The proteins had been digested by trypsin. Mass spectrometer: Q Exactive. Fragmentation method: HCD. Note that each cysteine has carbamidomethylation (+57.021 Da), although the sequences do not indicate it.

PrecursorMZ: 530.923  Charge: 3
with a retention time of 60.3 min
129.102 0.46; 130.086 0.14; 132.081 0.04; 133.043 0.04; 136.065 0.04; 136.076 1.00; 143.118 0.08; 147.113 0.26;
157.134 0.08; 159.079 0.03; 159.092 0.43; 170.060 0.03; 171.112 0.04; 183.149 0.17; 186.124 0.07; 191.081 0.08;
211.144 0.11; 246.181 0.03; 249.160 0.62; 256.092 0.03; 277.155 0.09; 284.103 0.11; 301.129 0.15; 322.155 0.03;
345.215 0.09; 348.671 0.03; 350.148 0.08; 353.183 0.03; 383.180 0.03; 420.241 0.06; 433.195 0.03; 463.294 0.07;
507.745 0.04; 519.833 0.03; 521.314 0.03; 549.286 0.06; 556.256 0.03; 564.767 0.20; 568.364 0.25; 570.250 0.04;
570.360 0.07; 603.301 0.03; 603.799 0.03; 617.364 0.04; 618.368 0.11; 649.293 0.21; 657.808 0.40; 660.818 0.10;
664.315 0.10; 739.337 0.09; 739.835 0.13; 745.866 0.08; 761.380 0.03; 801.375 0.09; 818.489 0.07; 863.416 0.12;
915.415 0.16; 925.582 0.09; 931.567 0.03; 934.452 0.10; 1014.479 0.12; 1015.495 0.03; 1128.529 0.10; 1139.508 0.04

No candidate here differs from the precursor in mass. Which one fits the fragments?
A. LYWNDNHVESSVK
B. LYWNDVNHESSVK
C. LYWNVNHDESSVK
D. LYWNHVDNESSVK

Final answer: C, LYWNVNHDESSVK.

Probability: 99%
Marked peaks:
m/z 136.076: immonium Y
m/z 249.160: a2
m/z 129.102: y1-H2O
m/z 159.092: immonium W
m/z 657.808: y11^2+
m/z 147.113: y1
m/z 649.293: y11-NH3^2+
m/z 564.767: y10^2+
m/z 915.415: y8
m/z 301.129: int WN
m/z 130.086: y1-NH3
m/z 739.835: y12^2+ 13C
m/z 1014.479: y9
m/z 1128.529: y10
m/z 664.315: y6
m/z 277.155: b2
m/z 739.337: y12^2+
m/z 801.375: y7
m/z 350.148: int YW
m/z 549.286: y5
m/z 420.241: y4
m/z 507.745: y9^2+
m/z 246.181: y2
m/z 322.155: int YW-CO
m/z 556.256: y10-NH3^2+